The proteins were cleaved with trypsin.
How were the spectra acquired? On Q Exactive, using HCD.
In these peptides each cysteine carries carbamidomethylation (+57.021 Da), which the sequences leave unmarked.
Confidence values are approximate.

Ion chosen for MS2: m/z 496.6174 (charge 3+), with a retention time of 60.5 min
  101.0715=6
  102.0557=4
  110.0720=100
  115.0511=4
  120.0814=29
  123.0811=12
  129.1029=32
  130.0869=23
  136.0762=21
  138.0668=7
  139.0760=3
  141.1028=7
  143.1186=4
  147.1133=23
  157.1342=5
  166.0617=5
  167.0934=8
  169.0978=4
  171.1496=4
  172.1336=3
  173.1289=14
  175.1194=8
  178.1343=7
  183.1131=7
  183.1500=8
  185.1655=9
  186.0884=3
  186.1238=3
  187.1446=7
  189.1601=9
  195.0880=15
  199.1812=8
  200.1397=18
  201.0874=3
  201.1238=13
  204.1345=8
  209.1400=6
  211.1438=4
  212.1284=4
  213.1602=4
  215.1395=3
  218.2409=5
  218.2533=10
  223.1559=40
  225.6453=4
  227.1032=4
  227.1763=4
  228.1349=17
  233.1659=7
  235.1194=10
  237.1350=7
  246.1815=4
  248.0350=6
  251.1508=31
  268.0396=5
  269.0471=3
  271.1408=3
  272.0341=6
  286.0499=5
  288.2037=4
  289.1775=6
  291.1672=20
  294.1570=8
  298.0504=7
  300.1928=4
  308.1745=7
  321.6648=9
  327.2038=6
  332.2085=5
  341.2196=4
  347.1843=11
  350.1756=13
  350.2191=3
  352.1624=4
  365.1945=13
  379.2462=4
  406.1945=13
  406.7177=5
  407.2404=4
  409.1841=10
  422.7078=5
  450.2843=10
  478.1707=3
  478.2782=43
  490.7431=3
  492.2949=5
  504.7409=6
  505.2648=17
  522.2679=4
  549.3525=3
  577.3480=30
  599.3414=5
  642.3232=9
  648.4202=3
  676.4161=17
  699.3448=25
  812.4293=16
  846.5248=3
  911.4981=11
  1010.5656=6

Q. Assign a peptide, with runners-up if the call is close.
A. LHLGRVLGYGAFGK, probability 90%

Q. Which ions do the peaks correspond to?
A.
imm H 110.0720
a2 223.1559
y1-H2O 129.1029
b2 251.1508
b5 577.3480
imm F 120.0814
y7 699.3448
y1 147.1133
y1-NH3 130.0869
imm Y 136.0762
b6 676.4161
y8 812.4293
y7^2 350.1756
y9 911.4981
VL-CO internal 185.1655
y6^2 321.6648
y6 642.3232
y2 204.1345
b5^2 289.1775
y8^2 406.7177
VL internal 213.1602
b8 846.5248
y2-H2O 186.1238

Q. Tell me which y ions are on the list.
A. y1, y2, y6, y7, y8 and y9.

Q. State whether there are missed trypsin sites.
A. 1, namely after R5.

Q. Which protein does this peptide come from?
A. Vascular endothelial growth factor receptor 3 (FLT4, P35916), residues 845 to 858.

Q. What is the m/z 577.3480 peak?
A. m/z 577.3480 represents b5, namely the first 5 residues (LHLGR), charge 1+.